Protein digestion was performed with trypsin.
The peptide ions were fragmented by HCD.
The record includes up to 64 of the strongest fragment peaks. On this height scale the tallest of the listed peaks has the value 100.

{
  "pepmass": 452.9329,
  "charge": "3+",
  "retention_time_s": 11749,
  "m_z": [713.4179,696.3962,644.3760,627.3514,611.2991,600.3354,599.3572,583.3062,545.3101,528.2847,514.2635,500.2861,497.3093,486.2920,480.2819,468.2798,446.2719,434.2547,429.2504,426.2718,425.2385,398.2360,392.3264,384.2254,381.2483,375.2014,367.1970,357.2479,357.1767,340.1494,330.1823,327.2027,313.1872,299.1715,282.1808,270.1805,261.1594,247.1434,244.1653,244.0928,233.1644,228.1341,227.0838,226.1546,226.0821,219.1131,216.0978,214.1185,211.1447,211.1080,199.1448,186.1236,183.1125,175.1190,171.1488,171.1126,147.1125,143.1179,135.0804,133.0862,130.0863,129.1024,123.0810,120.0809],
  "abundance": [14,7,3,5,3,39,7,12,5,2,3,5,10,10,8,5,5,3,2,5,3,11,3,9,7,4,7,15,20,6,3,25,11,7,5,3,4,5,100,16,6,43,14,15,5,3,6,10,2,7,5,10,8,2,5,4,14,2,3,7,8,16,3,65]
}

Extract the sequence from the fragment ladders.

Precursor (3+) at m/z 452.9329: neutral mass 1355.777 Da.

The y-ion series, read from the C-terminus, with a start of 19.018 (water plus a proton):
y1 147.1125: +128.0947 = K
y2 244.1653: +97.0528 = P
y3 357.2479: +113.0826 = L/I
y4 486.2920: +129.0441 = E
y5 600.3354: +114.0434 = N
y6 713.4179: +113.0825 = L/I
Gap between the last y ion and the whole peptide (MH+): 643.37 = residues not identified by this step

The b series goes from the N-terminus, and its starting value is a proton (1.007):
b2 228.1341: +227.1268 = maybe A + R, or L/I + N, or Q + V; order not shown
b3 327.2027: +99.0686 = V
b4 426.2718: +99.0691 = V
b5 497.3093: +71.0375 = A
b6 644.3760: +147.0667 = F

Result: <227.1268>VVAFLNELPK, incomplete where a mass is shown. L stands for leucine or isoleucine, which have the same mass.

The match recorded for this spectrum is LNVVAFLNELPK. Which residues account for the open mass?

Gap 227.1268 -> LN (227.127)
Its calculated mass is 1355.781 Da, and the precursor gives 1355.777.

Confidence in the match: confident
Peak assignments:
* 120.0809 = immonium F
* 129.1024 = y1-H2O
* 130.0863 = y1-NH3
* 143.1179 = internal VA-CO
* 147.1125 = y1
* 171.1126 = internal VA
* 171.1488 = internal VV-CO
* 186.1236 = internal NV-CO
* 199.1448 = internal VV
* 211.1080 = b2-NH3
* 211.1447 = internal LP
* 214.1185 = internal NV
* 216.0978 = internal NE-CO
* 219.1131 = internal AF
* 226.0821 = internal NE-H2O
* 226.1546 = y2-H2O
* 228.1341 = b2
* 233.1644 = internal FL-CO
* 244.0928 = internal NE
* 244.1653 = y2
* 261.1594 = internal FL
* 270.1805 = internal VVA
* 313.1872 = internal NVV
* 327.2027 = b3
* 357.1767 = internal LNE
* 357.2479 = y3
* 375.2014 = internal FLN
* 384.2254 = internal NVVA
* 426.2718 = b4
* 468.2798 = y4-H2O
* 480.2819 = b5-NH3
* 486.2920 = y4
* 497.3093 = b5
* 583.3062 = y5-NH3
* 600.3354 = y5
* 627.3514 = b6-NH3
* 644.3760 = b6
* 696.3962 = y6-NH3
* 713.4179 = y6